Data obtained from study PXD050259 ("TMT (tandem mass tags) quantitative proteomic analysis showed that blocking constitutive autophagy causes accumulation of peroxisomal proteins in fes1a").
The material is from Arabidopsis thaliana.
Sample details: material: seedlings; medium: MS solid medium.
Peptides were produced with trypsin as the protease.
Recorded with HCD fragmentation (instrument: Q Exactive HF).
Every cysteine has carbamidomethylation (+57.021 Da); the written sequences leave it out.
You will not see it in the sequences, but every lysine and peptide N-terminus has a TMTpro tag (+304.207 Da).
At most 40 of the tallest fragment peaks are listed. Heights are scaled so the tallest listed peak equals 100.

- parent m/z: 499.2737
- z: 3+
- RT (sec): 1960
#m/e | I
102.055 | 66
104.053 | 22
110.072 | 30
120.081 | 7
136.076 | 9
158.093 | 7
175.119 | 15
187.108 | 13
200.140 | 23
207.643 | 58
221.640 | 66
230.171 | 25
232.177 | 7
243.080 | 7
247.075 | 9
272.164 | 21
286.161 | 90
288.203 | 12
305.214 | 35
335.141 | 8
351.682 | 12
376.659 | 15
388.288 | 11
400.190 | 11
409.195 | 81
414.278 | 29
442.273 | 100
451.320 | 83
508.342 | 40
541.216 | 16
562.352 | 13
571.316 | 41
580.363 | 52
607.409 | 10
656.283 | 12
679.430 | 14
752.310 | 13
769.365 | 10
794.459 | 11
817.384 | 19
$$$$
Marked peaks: y1 = 451.32; y2 = 580.36; y3 = 679.43; y4 = 794.46; b1 = 442.27; b1^2 = 221.64; b2 = 571.32; b2^2 = 286.16; b3^2 = 351.68; b4 = 817.38; b4^2 = 409.20; y2-18 = 562.35; b4-18^2 = 400.19; a1 = 414.28; internal MD = 247.08; imm(E) = 102.06; imm(M) = 104.05; imm(H) = 110.07; tag ion = 305.21
Interpretation: HEMDVEK
Probability correct: 0.99
Molecular formula: C52[13C]14H108N12[15N]4O20S | Bonds covered: 6 of 6 | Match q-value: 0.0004 | Protein's organism: Arabidopsis thaliana | Stretches of unproven order: none